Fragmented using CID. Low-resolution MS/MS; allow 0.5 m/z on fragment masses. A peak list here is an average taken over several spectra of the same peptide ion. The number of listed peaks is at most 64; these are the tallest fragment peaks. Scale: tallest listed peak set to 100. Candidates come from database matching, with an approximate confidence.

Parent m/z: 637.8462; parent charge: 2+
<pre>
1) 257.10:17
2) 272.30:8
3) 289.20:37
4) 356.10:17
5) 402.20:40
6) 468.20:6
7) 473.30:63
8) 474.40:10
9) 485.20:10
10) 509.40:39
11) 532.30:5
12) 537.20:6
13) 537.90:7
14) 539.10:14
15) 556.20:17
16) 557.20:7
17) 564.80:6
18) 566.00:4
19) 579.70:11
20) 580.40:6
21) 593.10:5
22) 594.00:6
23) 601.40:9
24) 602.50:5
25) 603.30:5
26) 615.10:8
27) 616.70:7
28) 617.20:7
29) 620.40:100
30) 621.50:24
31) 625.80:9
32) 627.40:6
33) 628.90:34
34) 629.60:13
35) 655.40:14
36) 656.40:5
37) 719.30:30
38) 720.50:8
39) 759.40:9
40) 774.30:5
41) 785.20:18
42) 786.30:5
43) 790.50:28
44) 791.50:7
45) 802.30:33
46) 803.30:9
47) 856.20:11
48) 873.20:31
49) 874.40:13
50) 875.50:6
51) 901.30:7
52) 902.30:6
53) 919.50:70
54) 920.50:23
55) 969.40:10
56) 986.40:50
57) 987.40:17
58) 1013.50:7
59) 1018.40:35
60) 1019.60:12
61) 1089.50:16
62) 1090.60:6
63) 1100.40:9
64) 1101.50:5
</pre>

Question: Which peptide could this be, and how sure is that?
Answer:
  NAAVEAVFALNR [99%]

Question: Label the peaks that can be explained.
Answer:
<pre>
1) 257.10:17 [b3]
2) 272.30:8 [?]
3) 289.20:37 [y2]
4) 356.10:17 [b4]
5) 402.20:40 [y3]
6) 468.20:6 [b5-NH3]
7) 473.30:63 [y4]
8) 474.40:10 [y4 isotope]
9) 485.20:10 [b5]
10) 509.40:39 [?]
11) 532.30:5 [?]
12) 537.20:6 [?]
13) 537.90:7 [?]
14) 539.10:14 [b6-NH3]
15) 556.20:17 [b6]
16) 557.20:7 [b6 isotope]
17) 564.80:6 [?]
18) 566.00:4 [?]
19) 579.70:11 [?]
20) 580.40:6 [?]
21) 593.10:5 [?]
22) 594.00:6 [?]
23) 601.40:9 [?]
24) 602.50:5 [?]
25) 603.30:5 [y5-NH3]
26) 615.10:8 [?]
27) 616.70:7 [?]
28) 617.20:7 [?]
29) 620.40:100 [y5]
30) 621.50:24 [y5 isotope]
31) 625.80:9 [?]
32) 627.40:6 [?]
33) 628.90:34 [precursor-H2O 2+]
34) 629.60:13 [precursor-NH3 2+]
35) 655.40:14 [b7]
36) 656.40:5 [b7 isotope]
37) 719.30:30 [y6]
38) 720.50:8 [?]
39) 759.40:9 [?]
40) 774.30:5 [a8]
41) 785.20:18 [b8-NH3]
42) 786.30:5 [b8-NH3 isotope]
43) 790.50:28 [y7]
44) 791.50:7 [y7 isotope]
45) 802.30:33 [b8]
46) 803.30:9 [b8 isotope]
47) 856.20:11 [?]
48) 873.20:31 [b9]
49) 874.40:13 [?]
50) 875.50:6 [?]
51) 901.30:7 [y8-H2O]
52) 902.30:6 [?]
53) 919.50:70 [y8]
54) 920.50:23 [y8 isotope]
55) 969.40:10 [b10-NH3]
56) 986.40:50 [b10]
57) 987.40:17 [b10 isotope]
58) 1013.50:7 [?]
59) 1018.40:35 [y9]
60) 1019.60:12 [y9 isotope]
61) 1089.50:16 [y10]
62) 1090.60:6 [y10 isotope]
63) 1100.40:9 [b11]
64) 1101.50:5 [b11 isotope]
</pre>

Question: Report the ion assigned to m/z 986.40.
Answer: At m/z 986.40 the ion is b10, which denotes the first 10 residues (NAAVEAVFAL), charge 1+.